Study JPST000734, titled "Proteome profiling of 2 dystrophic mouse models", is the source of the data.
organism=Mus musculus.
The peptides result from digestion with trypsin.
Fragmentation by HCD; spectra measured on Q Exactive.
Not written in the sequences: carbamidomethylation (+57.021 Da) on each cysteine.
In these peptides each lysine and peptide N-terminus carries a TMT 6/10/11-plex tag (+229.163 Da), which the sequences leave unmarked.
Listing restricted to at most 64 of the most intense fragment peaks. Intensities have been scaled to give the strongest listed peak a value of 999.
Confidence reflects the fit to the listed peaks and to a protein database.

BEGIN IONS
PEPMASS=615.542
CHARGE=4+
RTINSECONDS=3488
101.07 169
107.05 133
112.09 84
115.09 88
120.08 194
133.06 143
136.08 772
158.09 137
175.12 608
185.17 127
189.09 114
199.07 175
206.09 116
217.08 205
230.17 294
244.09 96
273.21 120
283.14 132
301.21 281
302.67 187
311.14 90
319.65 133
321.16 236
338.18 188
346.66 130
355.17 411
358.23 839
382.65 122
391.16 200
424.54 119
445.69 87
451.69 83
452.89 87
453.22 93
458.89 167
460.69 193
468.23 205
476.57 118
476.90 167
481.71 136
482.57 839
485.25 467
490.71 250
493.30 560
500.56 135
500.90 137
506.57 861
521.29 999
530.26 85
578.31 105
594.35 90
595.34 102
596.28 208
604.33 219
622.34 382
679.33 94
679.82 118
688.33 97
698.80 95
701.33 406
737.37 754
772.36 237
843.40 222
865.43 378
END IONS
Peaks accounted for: 521.29 b3; 358.23 b2; 136.08 Imm-Y; 737.37 b5; 175.12 y1; 493.30 a3; 485.25 y3; 701.33 y5; 622.34 b4; 865.43 b6; 230.17 whole tag; 301.21 b1; 772.36 y6; 321.16 y2-NH3; 843.40 y7; 604.33 b4-H2O; 596.28 y4-H2O; 217.08 internal-TD; 468.23 y3-NH3; 120.08 Imm-F; 338.18 y2; 199.07 internal-TD-H2O; 101.07 Imm-Q; 158.09 y1-NH3; 283.14 internal-FY-CO; 273.21 a1; 189.09 internal-TD-CO; 244.09 internal-DQ; 698.80 y12++; 594.35 a4; 311.14 internal-FY; 112.09 Imm-R-NH3
Peptide candidates:
* AGYTDQVVIGMDVAASEFYR plus a calcium ion in place of two protons (+37.947 Da), site not determined - high, 90%
From protein: Alpha-enolase (Eno1, P17182) | Protein positions: 234-253 | Measured neutral mass: 2458.139 Da